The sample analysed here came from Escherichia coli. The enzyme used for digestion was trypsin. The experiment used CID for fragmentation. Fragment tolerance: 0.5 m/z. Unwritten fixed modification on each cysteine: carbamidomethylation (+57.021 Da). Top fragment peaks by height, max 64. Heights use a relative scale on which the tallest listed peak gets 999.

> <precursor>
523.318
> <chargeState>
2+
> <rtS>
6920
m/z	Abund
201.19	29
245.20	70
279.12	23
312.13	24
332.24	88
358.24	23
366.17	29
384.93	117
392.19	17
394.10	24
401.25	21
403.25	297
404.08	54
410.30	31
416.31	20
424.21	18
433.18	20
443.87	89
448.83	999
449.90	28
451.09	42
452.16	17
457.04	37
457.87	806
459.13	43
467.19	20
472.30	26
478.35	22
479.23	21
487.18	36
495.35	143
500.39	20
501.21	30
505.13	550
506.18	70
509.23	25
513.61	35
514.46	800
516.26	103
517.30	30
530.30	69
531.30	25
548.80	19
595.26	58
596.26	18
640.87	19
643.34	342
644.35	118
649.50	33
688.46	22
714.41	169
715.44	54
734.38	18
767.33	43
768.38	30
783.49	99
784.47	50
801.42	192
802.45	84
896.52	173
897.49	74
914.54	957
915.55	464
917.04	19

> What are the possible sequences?
FPITAIASIL
Confidence: secure

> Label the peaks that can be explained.
- 332.24: y3
- 358.24: b3
- 403.25: y4
- 404.08: y4 isotope
- 514.46: prec-H2O++
- 516.26: y5
- 517.30: y5 isotope
- 530.30: b5
- 531.30: b5 isotope
- 643.34: b6
- 644.35: b6 isotope
- 688.46: y7
- 714.41: b7
- 715.44: b7 isotope
- 783.49: y8-H2O or b8-H2O
- 801.42: b8 or y8
- 896.52: b9-H2O
- 897.49: b9-H2O isotope
- 914.54: b9
- 915.55: b9 isotope